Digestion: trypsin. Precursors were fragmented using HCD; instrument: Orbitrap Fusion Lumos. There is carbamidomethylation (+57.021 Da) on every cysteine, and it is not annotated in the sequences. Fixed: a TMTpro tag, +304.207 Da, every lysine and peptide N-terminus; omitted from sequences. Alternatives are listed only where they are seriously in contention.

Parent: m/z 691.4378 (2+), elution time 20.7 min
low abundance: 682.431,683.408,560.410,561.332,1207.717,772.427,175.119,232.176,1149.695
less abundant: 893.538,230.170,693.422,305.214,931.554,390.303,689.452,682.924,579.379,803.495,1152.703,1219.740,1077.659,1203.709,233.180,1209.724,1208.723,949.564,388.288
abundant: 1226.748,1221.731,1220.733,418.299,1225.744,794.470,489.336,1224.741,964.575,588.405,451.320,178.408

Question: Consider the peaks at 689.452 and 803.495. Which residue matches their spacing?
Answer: The two peaks differ by 114.043; this matches asparagine (N), residue mass 114.043.

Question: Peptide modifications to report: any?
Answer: None to report.

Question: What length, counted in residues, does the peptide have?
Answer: A total of 7 residues.

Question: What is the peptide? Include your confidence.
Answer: {"LAVTNQK": "99%"}

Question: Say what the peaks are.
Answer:
451.320	y1
579.379	y2
693.422	y3
794.470	y4
893.538	y5
964.575	y6
418.299	b1
489.336	b2
588.405	b3
689.452	b4
803.495	b5
931.554	b6
390.303	a1
560.410	a3
682.431	precursor-H2O++
682.924	precursor-NH3++
305.214	whole tag

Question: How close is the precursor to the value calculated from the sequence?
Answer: That is an error of +1.8 ppm, since the calculated m/z is 691.4366.